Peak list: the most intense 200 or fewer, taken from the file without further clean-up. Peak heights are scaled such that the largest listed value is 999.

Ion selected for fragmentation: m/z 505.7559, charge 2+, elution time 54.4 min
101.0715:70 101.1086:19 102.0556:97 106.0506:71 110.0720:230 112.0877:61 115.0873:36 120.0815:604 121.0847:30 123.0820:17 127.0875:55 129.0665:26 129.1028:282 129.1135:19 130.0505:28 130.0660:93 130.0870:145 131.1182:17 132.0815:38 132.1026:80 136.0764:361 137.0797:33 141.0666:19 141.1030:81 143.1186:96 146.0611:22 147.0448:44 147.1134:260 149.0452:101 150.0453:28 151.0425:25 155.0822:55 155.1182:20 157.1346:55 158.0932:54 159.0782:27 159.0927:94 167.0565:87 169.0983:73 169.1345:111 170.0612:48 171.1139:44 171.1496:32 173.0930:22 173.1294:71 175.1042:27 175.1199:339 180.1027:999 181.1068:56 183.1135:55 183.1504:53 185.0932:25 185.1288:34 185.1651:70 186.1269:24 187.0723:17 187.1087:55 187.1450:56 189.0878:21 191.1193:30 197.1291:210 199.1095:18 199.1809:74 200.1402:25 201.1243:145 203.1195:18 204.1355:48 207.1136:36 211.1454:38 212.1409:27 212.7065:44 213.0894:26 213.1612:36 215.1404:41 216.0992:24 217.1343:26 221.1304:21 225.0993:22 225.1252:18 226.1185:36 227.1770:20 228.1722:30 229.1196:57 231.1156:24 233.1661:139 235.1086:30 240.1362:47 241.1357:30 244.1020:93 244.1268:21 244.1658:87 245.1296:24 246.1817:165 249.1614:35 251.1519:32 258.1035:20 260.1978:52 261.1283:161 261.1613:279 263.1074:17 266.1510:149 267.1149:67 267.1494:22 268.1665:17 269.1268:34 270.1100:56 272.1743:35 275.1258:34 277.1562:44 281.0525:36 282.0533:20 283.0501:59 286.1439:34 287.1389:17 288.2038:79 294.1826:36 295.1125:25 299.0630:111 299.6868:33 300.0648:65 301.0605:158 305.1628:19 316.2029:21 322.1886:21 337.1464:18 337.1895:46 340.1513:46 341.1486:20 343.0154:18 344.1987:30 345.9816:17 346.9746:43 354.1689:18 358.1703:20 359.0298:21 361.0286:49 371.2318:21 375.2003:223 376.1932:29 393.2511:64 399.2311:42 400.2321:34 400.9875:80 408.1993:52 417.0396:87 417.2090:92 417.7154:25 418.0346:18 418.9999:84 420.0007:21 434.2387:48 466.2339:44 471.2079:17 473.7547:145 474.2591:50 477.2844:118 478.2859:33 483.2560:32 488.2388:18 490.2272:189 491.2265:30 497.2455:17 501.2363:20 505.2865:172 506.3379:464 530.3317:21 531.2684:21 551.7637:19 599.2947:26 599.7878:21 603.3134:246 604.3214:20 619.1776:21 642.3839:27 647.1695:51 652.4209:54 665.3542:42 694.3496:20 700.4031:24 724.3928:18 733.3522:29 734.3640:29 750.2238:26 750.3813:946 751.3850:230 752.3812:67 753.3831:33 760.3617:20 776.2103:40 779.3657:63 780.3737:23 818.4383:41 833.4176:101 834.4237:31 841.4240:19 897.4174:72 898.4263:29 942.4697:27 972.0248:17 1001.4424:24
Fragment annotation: 175.12 y(1) | 375.20 y(3) | 490.23 y(4) | 603.31 y(5) | 750.38 y(6) | 897.42 y(7) | 261.13 b(2) | 408.20 b(3) | 158.09 y(1)-NH3 | 287.14 y(2)-NH3 | 358.17 y(3)-NH3 | 733.35 y(6)-NH3 | 833.42 y(7)-CH4SO | 197.13 b(2)-CH4SO | 344.20 b(3)-CH4SO | 473.75 prec-CH4SO(2+) | 497.25 prec-NH3(2+) | 102.06 Imm-E | 112.09 Imm-R-NH3 | 120.08 Imm-F | 129.11 Imm-R | 121.08 Imm-F isotope | 474.26 prec-CH4SO(2+) isotope | 491.23 y(4) isotope | 604.32 y(5) isotope | 751.39 y(6) isotope | 834.42 y(7)-CH4SO isotope | 898.43 y(7) isotope
Suggested sequence: LM[+15.9949]FLDAER 99%
PTMs: oxidation on M2
Formula: C44H71N11O14S
Theoretical neutral mass: 1009.4903 Da
Error: +6.9 ppm
Bonds covered: 6 of 7
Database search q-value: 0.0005
From protein: Mechanosensitive cation channel TMEM63B (TMEM63B, Q5T3F8)
Precursor neutral mass: 1009.497 Da
Order not shown by the fragments: A6-E7

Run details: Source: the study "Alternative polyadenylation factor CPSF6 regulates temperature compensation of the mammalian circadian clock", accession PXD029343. The biological material was derived from Homo sapiens. The study asks how knockdown of the polyadenylation factor CPSF6 alters temperature compensation of the circadian clock in human U-2 OS cells. Control (non-silencing shRNA) and CPSF6 knockdown cells were grown at 32, 37 and 39 °C in four replicates each. Proteomes were compared alongside 3′-end RNA-seq. Conditions of this sample: strain: U-2 OS; material: cells. Proteolysis: trypsin. Spectra from Q Exactive HF, fragmentation method HCD.